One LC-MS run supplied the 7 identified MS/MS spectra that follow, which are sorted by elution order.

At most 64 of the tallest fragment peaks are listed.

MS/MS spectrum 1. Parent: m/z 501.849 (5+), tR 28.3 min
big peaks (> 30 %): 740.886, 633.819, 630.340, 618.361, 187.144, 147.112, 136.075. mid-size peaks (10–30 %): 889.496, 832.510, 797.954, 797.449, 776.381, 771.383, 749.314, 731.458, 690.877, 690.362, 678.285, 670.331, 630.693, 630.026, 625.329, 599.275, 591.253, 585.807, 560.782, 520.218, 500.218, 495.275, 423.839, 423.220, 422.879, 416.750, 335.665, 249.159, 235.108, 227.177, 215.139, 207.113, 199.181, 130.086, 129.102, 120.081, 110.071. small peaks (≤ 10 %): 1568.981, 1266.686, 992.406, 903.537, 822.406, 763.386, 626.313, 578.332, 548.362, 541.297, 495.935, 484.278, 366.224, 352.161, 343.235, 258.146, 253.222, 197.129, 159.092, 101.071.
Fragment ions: immonium H at 110.07; y1-H2O at 129.10; y1-NH3 at 130.09; immonium Y at 136.08; y1 at 147.11; y10+++ at 422.88; b5 at 591.25; y10++ at 633.82; b6 at 678.29; y11++ at 690.36; y12++ at 740.89; b7 at 749.31; y6 at 763.39
Best hit: KM(ox)EDASAYLTLPSYRHHVENK
Posterior probability: 0.90

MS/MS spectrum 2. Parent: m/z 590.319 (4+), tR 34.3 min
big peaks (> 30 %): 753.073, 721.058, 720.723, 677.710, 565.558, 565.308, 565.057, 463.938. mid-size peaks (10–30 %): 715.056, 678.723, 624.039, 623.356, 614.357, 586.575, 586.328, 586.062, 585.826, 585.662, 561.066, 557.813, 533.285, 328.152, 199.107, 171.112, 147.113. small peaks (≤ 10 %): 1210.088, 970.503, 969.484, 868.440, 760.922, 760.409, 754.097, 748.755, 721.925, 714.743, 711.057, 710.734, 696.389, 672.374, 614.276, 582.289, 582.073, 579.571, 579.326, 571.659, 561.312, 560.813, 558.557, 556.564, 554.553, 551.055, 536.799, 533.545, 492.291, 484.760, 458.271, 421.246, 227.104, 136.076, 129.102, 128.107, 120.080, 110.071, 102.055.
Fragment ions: immonium E at 102.06; immonium H at 110.07; immonium F at 120.08; y1-H2O at 129.10; immonium Y at 136.08; y1 at 147.11; a2 at 171.11; b2 at 199.11; b3 at 328.15; y11+++ at 463.94; y18++++ at 565.06; y18++++ M+1 at 565.31; y18++++ M+2 at 565.56; y14+++ at 585.66; precursor-NH3++++ at 586.06; y15+++ at 623.36; y16+++ at 677.71; y17+++ at 720.72; y17+++ M+1 at 721.06; y18+++ at 753.07
Best hit: TPEYLHIDQRLVFREGRTK
Posterior probability: 0.90

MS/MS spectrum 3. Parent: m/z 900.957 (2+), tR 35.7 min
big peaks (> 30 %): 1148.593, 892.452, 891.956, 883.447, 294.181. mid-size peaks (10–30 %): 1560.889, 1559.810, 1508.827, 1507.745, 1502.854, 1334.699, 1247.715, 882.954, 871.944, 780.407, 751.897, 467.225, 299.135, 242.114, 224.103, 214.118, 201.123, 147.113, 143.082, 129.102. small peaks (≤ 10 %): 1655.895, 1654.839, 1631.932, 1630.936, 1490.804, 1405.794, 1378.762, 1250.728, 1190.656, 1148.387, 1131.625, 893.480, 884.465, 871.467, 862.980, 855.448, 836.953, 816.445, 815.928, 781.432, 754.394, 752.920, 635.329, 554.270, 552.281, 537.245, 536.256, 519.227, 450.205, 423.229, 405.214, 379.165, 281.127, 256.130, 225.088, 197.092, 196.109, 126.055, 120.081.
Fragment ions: immonium F at 120.08; y1-H2O at 129.10; a1 at 143.08; y1 at 147.11; a2 at 214.12; b2-H2O at 224.10; b2-NH3 at 225.09; b2 at 242.11; int PAS at 256.13; b3-H2O at 281.13; y2 at 294.18; b3 at 299.14; b4-NH3 at 379.17; y3-H2O at 405.21; y3 at 423.23; b5-NH3 at 450.21; b5 at 467.23; b6-H2O at 536.26; y13++ at 751.90; y14++ at 780.41; y15++ at 815.93; precursor-H2O++ at 891.96; precursor-NH3++ at 892.45; y9 at 1148.59; y11 at 1334.70; b14 at 1507.75; y14 at 1559.81
Best hit: (ac)-QAGPASVPLRTEEEFK
Posterior probability: 0.99

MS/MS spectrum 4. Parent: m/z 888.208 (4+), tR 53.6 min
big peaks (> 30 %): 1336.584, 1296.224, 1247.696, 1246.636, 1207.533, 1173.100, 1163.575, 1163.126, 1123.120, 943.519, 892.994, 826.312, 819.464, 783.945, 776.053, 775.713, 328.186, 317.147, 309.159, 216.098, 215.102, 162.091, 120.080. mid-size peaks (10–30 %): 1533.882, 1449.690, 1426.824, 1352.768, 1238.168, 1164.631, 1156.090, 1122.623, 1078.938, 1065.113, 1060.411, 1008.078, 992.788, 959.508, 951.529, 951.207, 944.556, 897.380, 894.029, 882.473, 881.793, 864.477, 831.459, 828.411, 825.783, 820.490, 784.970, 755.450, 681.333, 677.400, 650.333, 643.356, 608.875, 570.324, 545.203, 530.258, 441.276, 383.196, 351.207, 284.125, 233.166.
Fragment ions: immonium F at 120.08; b2 at 216.10; int PAD at 284.13; b3 at 317.15; int PADVF at 530.26; y11++ at 677.40; y14++ at 783.95; y15++ at 819.46; y16++ at 892.99; y17++ at 943.52; y21++ at 1173.10; y22++ at 1246.64
Best hit: TNTPADVFIVFTDNETFAGGVHPAIALREYRK
Posterior probability: 0.90

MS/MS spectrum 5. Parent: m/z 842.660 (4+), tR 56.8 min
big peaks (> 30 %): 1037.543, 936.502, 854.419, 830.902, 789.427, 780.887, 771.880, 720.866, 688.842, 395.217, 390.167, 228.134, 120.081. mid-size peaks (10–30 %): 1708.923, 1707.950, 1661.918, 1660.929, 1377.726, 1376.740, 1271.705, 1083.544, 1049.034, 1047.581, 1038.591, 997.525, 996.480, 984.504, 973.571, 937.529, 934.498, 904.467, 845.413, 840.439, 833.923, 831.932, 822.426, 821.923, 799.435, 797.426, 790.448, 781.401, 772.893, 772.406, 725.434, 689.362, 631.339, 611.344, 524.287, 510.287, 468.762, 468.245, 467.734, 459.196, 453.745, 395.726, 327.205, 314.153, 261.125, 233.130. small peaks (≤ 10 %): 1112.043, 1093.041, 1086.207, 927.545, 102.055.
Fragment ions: immonium E at 102.06; immonium F at 120.08; b2 at 228.13; int PY-CO at 233.13; int PY at 261.13; b3 at 327.21; int PYE at 390.17; y6++ at 395.22; b7++ at 467.73; b8++ at 524.29; b10++ at 631.34; b11++ at 688.84; y6-CH4SO at 725.43; b13-H2O++ at 771.88; y6-NH3 at 772.41; b13++ at 780.89; y6 at 789.43; y13++ at 830.90; b14-H2O++ at 845.41; b14++ at 854.42; y7 at 936.50; y16++ at 996.48; y8 at 1037.54
Best hit: LNVFHWHLVDDPSFPYESFTFPELM(ox)RK
Posterior probability: 0.90

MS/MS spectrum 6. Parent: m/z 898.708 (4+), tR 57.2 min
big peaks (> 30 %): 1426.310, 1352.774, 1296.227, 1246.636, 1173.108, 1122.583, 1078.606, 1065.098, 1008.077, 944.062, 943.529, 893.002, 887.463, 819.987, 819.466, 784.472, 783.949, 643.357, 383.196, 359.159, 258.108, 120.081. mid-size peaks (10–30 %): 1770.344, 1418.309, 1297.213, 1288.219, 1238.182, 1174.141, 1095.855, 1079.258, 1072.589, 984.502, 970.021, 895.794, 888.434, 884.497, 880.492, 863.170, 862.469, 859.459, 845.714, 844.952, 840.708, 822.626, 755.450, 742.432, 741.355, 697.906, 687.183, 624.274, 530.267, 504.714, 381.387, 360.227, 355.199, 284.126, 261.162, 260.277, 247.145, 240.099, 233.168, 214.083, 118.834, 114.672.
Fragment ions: immonium F at 120.08; b2-H2O at 240.10; int VF at 247.15; b2 at 258.11; int FI at 261.16; int PAD at 284.13; b3 at 359.16; int VFI at 360.23; int PADV at 383.20; b6-H2O at 624.27; b7 at 741.36; y13++ at 755.45; y14++ at 783.95; y15++ at 819.47; y16-NH3++ at 884.50; y16++ at 893.00; y17++ at 943.53; y20++ at 1122.58; y21++ at 1173.11; y22++ at 1246.64
Best hit: (ac)-TNTPADVFIVFTDNETFAGGVHPAIALREYRK
Posterior probability: 0.90

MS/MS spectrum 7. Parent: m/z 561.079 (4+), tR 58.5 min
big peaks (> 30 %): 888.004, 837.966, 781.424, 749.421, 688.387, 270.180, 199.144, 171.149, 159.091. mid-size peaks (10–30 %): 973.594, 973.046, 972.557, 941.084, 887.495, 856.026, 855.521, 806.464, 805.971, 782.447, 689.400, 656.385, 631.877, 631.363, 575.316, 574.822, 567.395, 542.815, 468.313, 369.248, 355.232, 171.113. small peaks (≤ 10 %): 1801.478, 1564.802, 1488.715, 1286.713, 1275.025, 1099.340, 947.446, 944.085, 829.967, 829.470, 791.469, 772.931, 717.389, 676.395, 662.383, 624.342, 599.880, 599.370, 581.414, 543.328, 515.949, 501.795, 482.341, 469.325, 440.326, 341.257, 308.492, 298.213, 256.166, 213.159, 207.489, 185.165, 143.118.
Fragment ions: int GI-CO at 143.12; immonium W at 159.09; int GI at 171.11; a2 at 171.15; int IV-CO at 185.17; b2 at 199.14; int IV at 213.16; int VVG at 256.17; int VGI at 270.18; b3 at 298.21; b4 at 355.23; int VVGI at 369.25; a5 at 440.33; b5 at 468.31; y4-H2O at 469.33; b6 at 567.40; y9++ at 574.82; y10++ at 631.36; y11-CH4SO++ at 656.39; y11++ at 688.39; y12-CH4SO++ at 749.42; y12++ at 781.42; y13-CH4SO++ at 805.97; b14++ at 829.47; b14++ M+1 at 829.97; y13++ at 837.97; y14++ at 887.50; y14++ M+1 at 888.00; y16++ at 972.56
Best hit: VVVGIVLWNIFNRM(ox)PIARK
Posterior probability: 0.99

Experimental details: Organism of origin: Homo sapiens. The digestion used trypsin. MS/MS fragmentation: HCD.